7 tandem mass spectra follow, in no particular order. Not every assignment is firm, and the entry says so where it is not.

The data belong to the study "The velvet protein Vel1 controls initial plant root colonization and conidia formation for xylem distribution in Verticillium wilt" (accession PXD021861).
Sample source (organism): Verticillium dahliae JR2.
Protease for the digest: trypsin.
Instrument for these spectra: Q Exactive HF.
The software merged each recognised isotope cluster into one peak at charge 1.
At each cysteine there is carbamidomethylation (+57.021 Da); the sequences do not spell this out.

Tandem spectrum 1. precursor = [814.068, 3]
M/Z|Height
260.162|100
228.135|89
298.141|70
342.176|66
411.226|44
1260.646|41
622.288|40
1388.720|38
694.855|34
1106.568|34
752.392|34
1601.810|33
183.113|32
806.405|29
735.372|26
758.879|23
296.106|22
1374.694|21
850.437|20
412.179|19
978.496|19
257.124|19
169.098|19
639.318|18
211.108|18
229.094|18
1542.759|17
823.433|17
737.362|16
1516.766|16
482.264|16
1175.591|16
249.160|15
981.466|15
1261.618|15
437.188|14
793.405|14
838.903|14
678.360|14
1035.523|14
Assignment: LNNPAEIATQIDHALQQCYIQ
Confidence: good, 90%
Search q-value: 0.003 | From protein: Pyruvate decarboxylase (BJF96_g10023, A0A2J8D0J1) | Position in protein: 147-167 | Organism: Verticillium dahliae | Order not shown by the fragments: L1-N2, P4-E6, Q10-L15, Q16-Y19, I20-Q21
Ions assigned: 260.16 is y2; 758.88 is y12++; 228.14 is b2; 342.18 is b3; 639.32 is b6; 752.39 is b7; 823.43 is b8; 1601.81 is b15; 211.11 is b2-NH3; 622.29 is b6-NH3; 735.37 is b7-NH3; 806.41 is b8-NH3; 1035.52 is b10-NH3; 169.10 is int(PA); 229.09 is int(NN); 257.12 is int(QQ); 298.14 is int(PAE); 411.23 is int(PAEI); 437.19 is int(CYI); 482.26 is int(PAEIA)

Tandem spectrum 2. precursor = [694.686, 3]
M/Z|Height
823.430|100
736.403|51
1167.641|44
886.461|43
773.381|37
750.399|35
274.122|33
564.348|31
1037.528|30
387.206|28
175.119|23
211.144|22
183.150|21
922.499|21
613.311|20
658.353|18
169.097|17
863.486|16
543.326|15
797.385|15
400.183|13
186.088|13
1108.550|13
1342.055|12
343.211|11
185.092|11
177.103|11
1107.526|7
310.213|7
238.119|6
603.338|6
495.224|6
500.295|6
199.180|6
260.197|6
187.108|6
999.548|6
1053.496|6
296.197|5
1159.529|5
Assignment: LCILQDETADVSGDLYIR picked at isotope +1
Confidence: good, 90%
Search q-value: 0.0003 | From protein: Transcriptional repressor Tup1 N-terminal domain-containing protein (BJF96_g4614, A0A2J8DQN5) | Position in protein: 356-373 | Organism: Verticillium dahliae | Order not shown by the fragments: L1-C2, Q5-A9, G13-D14, L15-I17
Ions assigned: 175.12 is y1; 564.35 is y4; 736.40 is y6; 823.43 is y7; 922.50 is y8; 1037.53 is y9; 274.12 is b2; 387.21 is b3; 500.30 is b4; 1159.53 is b10; 169.10 is int(VS-H2O); 187.11 is int(VS)

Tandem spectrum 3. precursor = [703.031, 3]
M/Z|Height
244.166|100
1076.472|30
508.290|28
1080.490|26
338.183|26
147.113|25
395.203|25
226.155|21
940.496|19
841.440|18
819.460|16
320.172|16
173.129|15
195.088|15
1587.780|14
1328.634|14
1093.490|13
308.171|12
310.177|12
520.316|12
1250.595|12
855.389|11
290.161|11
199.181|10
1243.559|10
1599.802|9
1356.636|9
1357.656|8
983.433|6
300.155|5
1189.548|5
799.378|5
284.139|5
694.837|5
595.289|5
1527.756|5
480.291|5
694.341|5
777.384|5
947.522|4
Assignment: SLHGLPGDYNLVALDYLPK, carrying a sodium ion in place of a proton (+21.982 Da) at an undetermined site
Confidence: good, 90%
From protein: Pyruvate decarboxylase (BJF96_g10023, A0A2J8D0J1) | Position in protein: 30-48 | Organism: Verticillium dahliae
Ions assigned: 147.11 is y1; 244.17 is y2; 520.32 is y4; 819.46 is y7; 1599.80 is y14; 338.18 is b3; 395.20 is b4; 508.29 is b5; 799.38 is b8; 1076.47 is b10; 1189.55 is b11; 595.29 is b11++; 1587.78 is b15; 226.16 is y2-H2O; 320.17 is b3-H2O; 173.13 is a2; 480.29 is a5; 195.09 is int(HG); 300.16 is int(ALD); 308.17 is int(LHG)

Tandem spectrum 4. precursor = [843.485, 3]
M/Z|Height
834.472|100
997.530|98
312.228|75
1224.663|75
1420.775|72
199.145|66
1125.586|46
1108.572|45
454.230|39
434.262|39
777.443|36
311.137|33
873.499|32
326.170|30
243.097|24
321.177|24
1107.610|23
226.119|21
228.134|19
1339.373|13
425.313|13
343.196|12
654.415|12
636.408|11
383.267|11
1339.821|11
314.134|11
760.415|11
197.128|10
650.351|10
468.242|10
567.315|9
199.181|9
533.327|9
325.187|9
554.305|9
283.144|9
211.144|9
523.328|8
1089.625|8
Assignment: VVLIAGTPLDQPVVQYGPFVLSSK picked at isotope +1
Confidence: good, 90%
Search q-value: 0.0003 | From protein: Pirin (BJF96_g4914, A0A2J8F3X5) | Position in protein: 246-269 | Organism: Verticillium dahliae | Order not shown by the fragments: A5-T7, P8-Q11, P12-V13, P18-F19, S22-K24
Ions assigned: 321.18 is y3; 434.26 is y4; 533.33 is y5; 777.44 is y7; 834.47 is y8; 997.53 is y9; 1125.59 is y10; 1224.66 is y11; 1420.78 is y13; 199.15 is b2; 312.23 is b3; 425.31 is b4; 654.42 is b7; 760.42 is y7-NH3; 1108.57 is y10-NH3; 554.31 is y10-H2O++; 636.41 is b7-H2O; 1089.63 is b11-H2O; 197.13 is int(PV); 211.14 is int(PL); 226.12 is int(QP); 228.13 is int(VQ); 325.19 is int(QPV); 326.17 is int(PLD); 343.20 is int(IAGT); 454.23 is int(PLDQ); 650.35 is int(PLDQPV)

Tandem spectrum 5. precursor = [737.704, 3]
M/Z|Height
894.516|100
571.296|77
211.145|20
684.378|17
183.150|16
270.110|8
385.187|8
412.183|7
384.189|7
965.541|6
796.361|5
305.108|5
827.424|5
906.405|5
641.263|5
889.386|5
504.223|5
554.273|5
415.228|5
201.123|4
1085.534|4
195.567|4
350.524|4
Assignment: QFNNPGFTPN(deam)GAAPLLPNQGR
Confidence: fair, 80%
Ions assigned: 571.30 is y5; 684.38 is y6; 894.52 is y8; 965.54 is y9; 504.22 is b4; 906.41 is b8; 554.27 is y5-NH3; 641.26 is b6-NH3; 889.39 is b8-NH3; 183.15 is int(PL-CO); 211.15 is int(PL); 270.11 is int(PN(deam)G); 412.18 is int(PN(deam)GAA)

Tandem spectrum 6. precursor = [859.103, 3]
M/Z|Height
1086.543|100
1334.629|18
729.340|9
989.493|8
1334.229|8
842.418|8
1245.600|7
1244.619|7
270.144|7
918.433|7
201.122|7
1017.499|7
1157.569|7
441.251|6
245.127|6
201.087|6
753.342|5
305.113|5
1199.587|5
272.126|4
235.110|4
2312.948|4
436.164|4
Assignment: EAAANDKAFVLSLSAPFICQFFK picked at isotope +1
Confidence: firm, 99%
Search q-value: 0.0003 | Order not shown by the fragments: E1-A2, A4-F9, L11-L13, C19-Q20, F21-K23
Ions assigned: 441.25 is y3; 729.34 is y5; 842.42 is y6; 989.49 is y7; 1086.54 is y8; 1157.57 is y9; 1244.62 is y10; 201.09 is b2; 272.13 is b3; 918.43 is b9; 1017.50 is b10; 753.34 is b8-H2O; 201.12 is int(LS); 245.13 is int(PF); 436.16 is int(CQF)

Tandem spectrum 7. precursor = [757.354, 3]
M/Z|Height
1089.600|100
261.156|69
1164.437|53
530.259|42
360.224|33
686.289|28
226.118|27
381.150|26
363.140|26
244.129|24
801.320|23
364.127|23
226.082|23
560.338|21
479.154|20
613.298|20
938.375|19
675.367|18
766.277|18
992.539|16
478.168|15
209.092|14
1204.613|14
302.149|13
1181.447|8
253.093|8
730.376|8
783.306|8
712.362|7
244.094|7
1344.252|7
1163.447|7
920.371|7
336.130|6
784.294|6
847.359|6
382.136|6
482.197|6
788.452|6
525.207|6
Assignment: QDHN(deam)GFTHQDPGFLDTVVNK
Confidence: good, 90%
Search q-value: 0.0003 | From protein: Phosphoketolase (BJF96_g5862, A0A2J8DGH6) | Position in protein: 553-572 | Organism: Verticillium dahliae | Order not shown by the fragments: Q1-D2, N4-T7, G12-F13, T16-V17, N19-K20
Ions assigned: 261.16 is y2; 360.22 is y3; 560.34 is y5; 675.37 is y6; 788.45 is y7; 992.54 is y9; 1089.60 is y10; 1204.61 is y11; 244.09 is b2; 381.15 is b3; 801.32 is b7; 938.38 is b8; 1181.45 is b10; 244.13 is y2-NH3; 226.08 is b2-H2O; 363.14 is b3-H2O; 364.13 is b3-NH3; 478.17 is b4-H2O; 479.15 is b4-NH3; 783.31 is b7-H2O; 784.29 is b7-NH3; 920.37 is b8-H2O; 525.21 is b9-NH3++; 1163.45 is b10-H2O; 1164.44 is b10-NH3; 847.36 is b15-NH3++; 253.09 is int(DH); 302.15 is int(PGF); 482.20 is int(THQD); 530.26 is int(PGFLD)